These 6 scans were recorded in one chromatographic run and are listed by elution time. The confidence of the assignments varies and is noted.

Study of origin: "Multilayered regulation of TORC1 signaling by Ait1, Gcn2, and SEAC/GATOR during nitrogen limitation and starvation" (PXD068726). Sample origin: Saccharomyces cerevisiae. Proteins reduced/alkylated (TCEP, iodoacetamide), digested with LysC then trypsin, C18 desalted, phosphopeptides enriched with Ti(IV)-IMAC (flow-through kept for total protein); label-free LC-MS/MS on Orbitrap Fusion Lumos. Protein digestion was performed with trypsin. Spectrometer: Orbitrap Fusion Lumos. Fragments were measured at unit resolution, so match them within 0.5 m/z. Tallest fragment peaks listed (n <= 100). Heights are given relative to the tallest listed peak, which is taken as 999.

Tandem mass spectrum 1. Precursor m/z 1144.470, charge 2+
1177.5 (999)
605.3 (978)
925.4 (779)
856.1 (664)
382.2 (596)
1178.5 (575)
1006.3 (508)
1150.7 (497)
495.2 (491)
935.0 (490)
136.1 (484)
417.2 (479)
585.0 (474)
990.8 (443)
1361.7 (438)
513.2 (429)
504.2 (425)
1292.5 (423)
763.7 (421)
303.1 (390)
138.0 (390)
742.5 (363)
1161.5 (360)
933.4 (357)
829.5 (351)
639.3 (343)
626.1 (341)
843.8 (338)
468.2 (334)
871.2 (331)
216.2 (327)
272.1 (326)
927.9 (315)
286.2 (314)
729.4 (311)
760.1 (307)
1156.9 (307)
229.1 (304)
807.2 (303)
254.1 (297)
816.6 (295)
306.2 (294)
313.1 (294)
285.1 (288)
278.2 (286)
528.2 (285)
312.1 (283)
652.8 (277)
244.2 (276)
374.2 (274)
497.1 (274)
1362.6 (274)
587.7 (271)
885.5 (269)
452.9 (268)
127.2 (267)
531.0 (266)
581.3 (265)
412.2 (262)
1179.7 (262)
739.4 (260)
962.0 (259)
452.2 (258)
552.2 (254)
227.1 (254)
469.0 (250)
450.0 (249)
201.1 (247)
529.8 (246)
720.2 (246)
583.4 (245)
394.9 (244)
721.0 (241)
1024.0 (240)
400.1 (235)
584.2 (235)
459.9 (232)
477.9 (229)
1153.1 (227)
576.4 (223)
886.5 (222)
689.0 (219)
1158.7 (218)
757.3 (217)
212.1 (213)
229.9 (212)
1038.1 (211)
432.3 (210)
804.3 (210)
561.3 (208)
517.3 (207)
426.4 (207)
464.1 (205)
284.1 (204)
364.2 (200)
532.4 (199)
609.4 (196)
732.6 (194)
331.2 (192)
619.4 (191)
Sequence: LDNTSIANS(+79.97)NGN(+0.98)GNDDTSNQR, about even, 55%; LDNTSIANS(+79.97)N(+0.98)GNGNDDTSNQR, less likely, 30%
What each peak is (top candidate): 605.3 y5, 1178.5 y11, 1006.3 y9, 417.2 y3, 513.2 b5-H2O, 504.2 y4, 1292.5 y12, 303.1 y2, 829.5 b8, 229.1 b2, 1179.7 y11 iso1, 201.1 a2, 720.2 y6, 561.3 y10++

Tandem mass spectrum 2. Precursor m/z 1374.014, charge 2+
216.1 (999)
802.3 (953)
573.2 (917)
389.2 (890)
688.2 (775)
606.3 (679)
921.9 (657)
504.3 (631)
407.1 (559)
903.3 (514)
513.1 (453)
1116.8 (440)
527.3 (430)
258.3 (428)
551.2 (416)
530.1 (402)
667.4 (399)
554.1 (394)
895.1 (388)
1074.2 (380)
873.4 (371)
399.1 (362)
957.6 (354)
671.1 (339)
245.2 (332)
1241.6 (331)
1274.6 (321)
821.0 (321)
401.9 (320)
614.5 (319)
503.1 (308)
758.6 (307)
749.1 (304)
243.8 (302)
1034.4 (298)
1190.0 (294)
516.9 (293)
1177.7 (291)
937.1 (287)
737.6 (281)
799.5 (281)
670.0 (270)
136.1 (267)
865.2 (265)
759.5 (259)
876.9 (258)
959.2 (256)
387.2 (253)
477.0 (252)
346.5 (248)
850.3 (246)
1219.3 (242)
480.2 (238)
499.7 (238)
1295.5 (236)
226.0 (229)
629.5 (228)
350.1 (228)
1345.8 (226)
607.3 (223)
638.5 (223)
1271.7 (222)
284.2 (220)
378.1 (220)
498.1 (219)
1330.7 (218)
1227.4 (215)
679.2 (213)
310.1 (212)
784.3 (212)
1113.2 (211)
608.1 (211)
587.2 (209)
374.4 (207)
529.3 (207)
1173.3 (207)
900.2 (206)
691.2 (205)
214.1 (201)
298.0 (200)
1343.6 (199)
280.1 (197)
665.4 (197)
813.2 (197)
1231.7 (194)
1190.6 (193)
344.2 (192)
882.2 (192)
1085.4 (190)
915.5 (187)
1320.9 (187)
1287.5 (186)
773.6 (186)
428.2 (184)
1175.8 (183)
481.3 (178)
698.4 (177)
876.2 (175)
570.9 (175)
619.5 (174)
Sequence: NEYGSGSGN(+0.98)GSGSGSC(+57.02)DTATNDS(+79.97)DLEK, highly likely, 85%; NEYGSGSGNGSGSGSC(+57.02)DTATNDS(+79.97)DLEK isolated at M+1, less likely, 5%
Either deamidation, or the instrument picked a heavier isotope.
What each peak is (top candidate): 216.1 a2, 802.3 y7-H3PO4, 573.2 y5-H3PO4, 389.2 y3, 688.2 y6-H3PO4, 504.3 y4, 407.1 b3, 903.3 y8-H3PO4, 551.2 b5, 671.1 y5, 243.8 b2, 136.1 Y immonium, 850.3 b9-NH3, 226.0 b2-H2O, 1173.3 y10, 900.2 y7, 882.2 y7-H2O

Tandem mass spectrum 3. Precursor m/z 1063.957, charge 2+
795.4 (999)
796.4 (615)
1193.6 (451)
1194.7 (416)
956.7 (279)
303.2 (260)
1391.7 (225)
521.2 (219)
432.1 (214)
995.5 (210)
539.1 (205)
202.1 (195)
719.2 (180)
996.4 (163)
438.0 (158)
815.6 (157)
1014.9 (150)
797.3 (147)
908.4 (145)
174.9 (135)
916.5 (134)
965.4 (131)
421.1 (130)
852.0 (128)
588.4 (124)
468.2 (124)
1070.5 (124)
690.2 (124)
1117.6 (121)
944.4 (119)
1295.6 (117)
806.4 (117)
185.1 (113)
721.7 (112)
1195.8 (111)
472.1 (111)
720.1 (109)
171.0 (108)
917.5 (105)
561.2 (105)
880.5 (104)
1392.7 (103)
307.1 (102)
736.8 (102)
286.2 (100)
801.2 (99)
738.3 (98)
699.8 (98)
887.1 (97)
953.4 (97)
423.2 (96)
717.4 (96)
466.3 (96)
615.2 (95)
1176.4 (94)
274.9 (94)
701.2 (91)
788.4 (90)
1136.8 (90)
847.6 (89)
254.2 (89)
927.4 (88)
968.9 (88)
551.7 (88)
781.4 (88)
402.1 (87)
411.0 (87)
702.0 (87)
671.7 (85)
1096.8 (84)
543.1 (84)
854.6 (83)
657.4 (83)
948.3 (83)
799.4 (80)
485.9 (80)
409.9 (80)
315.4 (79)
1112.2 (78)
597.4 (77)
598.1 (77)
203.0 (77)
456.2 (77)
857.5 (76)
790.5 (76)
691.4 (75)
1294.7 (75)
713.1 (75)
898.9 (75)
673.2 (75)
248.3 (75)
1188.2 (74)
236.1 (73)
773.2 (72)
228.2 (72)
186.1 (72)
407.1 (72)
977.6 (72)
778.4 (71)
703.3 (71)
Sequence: ESIS(+79.97)GT(+79.97)PTPTSIPHEEQR isolated at M+1, more likely than not, 65%; ES(+79.97)ISGT(+79.97)PTPTSIPHEEQR isolated at M+1, less likely, 30%
Too few site-determining ions to place the modification firmly.
What each peak is (top candidate): 795.4 y6, 796.4 y6 iso1, 1193.6 y10, 1194.7 y10 iso1, 303.2 y2, 1391.7 y12, 432.1 y3, 995.5 y8, 996.4 y8 iso1, 908.4 y7, 561.2 y4, 1392.7 y12 iso1, 927.4 b17-H3PO4++, 597.4 y10++, 456.2 b5-H3PO4, 1294.7 y11, 898.9 y15++, 778.4 y6-NH3

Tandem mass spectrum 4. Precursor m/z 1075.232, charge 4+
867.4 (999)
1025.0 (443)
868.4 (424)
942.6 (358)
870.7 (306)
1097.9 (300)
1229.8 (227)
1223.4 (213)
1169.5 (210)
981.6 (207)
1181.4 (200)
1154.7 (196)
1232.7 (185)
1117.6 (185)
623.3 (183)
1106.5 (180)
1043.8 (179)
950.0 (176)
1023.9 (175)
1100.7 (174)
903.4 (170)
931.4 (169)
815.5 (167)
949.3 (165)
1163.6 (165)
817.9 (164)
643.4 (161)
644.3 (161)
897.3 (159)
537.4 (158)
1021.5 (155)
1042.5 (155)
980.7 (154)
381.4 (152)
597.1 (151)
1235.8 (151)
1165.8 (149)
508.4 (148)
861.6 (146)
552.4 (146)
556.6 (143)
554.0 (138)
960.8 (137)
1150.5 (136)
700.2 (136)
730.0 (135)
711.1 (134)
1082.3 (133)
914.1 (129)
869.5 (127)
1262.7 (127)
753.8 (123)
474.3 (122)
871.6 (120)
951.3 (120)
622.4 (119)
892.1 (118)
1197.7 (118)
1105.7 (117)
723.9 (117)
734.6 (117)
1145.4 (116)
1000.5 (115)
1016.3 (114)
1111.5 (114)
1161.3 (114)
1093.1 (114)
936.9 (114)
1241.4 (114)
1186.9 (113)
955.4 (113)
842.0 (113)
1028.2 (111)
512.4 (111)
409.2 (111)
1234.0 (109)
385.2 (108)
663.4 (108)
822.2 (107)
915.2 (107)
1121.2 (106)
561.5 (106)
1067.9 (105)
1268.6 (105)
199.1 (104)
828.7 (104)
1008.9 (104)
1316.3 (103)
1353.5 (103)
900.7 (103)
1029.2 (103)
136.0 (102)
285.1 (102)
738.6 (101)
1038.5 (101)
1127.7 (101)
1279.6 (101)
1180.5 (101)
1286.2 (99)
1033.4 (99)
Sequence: QSS(+79.97)IYS(+79.97)ASRQPTGSYTDNFYGSPSSVHDHLPPSQSVPR isolated at M+1, less likely, 15%; QSS(+79.97)IYSAS(+79.97)RQPTGSYTDNFYGSPSSVHDHLPPSQSVPR isolated at M+1, less likely, 15%; QSSIY(+79.97)SASRQPTGSY(+79.97)TDNFYGSPSSVHDHLPPSQSVPR isolated at M+1, less likely, 10%; QSS(+79.97)IYSASRQPTGS(+79.97)YTDNFYGSPSSVHDHLPPSQSVPR isolated at M+1, less likely, 5%
Too few site-determining ions to place the modification firmly.
What each peak is (top candidate): 867.4 y8, 868.4 y8 iso1, 942.6 y18++, 870.7 y16++, 1097.9 y20++, 1154.7 y21++, 1232.7 y11, 1117.6 y10, 1023.9 y19++, 897.3 b7, 1042.5 b9-H3PO4, 980.7 y9, 1262.7 y23++, 1268.6 b10, 199.1 b2-NH3, 136.0 Y immonium, 285.1 b3-H3PO4

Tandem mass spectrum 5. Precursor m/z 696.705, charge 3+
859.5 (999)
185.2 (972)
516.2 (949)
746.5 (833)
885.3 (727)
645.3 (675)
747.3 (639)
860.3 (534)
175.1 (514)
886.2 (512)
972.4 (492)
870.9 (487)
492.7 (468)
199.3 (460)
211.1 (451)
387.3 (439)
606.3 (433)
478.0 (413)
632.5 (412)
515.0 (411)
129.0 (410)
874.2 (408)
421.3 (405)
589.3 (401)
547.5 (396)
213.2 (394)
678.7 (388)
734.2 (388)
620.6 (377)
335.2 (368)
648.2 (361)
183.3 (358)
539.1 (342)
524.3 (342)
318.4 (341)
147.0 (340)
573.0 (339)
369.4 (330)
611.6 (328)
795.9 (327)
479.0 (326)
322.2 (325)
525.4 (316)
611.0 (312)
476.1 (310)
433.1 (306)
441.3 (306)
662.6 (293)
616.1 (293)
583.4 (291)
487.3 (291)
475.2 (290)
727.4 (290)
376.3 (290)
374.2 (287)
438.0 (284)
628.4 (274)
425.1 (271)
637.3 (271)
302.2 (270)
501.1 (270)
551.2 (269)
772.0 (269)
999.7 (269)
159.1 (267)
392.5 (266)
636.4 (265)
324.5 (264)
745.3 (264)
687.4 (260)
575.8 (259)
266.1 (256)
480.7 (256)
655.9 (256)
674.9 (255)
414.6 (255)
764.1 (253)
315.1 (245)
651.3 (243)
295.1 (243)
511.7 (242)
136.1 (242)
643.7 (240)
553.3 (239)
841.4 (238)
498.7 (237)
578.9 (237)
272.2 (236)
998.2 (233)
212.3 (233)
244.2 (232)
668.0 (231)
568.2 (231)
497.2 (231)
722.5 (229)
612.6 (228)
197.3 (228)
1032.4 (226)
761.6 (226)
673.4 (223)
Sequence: VIPPAS(+79.97)PSQASILTEEVIR isolated at M+1, more likely than not, 80%; VIPPASPSQAS(+79.97)ILTEEVIR isolated at M+1, less likely, 10%; VIPPASPS(+79.97)QASILTEEVIR isolated at M+1, less likely, 5%
Too few site-determining ions to place the modification firmly.
What each peak is (top candidate): 859.5 y7, 185.2 a2, 516.2 y4, 746.5 y6, 645.3 y5 or b6, 860.3 y7 iso1, 175.1 y1, 972.4 y8, 387.3 y3, 515.0 b10++, 213.2 b2

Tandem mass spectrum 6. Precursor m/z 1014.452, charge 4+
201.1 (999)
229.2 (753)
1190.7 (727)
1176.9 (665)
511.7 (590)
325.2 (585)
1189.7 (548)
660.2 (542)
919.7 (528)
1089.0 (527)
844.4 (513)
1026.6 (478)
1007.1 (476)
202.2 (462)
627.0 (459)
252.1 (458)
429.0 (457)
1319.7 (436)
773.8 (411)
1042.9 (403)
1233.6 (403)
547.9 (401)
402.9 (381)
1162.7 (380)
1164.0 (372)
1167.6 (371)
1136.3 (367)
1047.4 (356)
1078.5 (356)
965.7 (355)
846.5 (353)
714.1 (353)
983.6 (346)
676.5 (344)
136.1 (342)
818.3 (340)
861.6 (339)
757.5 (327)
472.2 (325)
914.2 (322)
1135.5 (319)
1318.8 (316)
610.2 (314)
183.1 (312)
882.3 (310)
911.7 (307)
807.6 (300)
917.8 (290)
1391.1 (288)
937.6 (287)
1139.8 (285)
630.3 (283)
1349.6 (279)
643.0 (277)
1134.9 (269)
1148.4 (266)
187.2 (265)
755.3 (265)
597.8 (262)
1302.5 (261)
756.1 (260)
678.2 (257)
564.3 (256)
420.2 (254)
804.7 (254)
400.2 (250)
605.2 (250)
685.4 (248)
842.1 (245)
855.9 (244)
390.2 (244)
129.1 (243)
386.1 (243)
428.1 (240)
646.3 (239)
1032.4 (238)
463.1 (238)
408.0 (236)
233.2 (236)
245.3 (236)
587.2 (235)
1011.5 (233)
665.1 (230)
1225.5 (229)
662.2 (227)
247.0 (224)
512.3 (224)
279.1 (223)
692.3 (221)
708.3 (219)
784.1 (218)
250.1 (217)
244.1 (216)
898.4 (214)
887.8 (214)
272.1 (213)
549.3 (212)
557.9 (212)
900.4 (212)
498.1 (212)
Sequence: DISNYDPLNGEVDGVTS(+79.97)DDEDEYIEETDALGNTIKK isolated at M+1, less likely, 35%; DISNYDPLNGEVDGVTSDDEDEY(+79.97)IEETDALGNTIKK isolated at M+1, less likely, 35%; DISNYDPLNGEVDGVT(+79.97)SDDEDEYIEETDALGNTIKK isolated at M+1, less likely, 15%
Too few site-determining ions to place the modification firmly.
What each peak is (top candidate): 201.1 a2, 229.2 b2, 1189.7 y11, 660.2 y6 or y12++, 844.4 y8, 1319.7 b24-H3PO4++, 1233.6 y21++, 136.1 Y immonium, 1318.8 y12, 937.6 b18-H3PO4++, 855.9 y22+++, 129.1 y1-H2O, 1032.4 b9, 245.3 y4++, 708.3 b6, 900.4 b8-H2O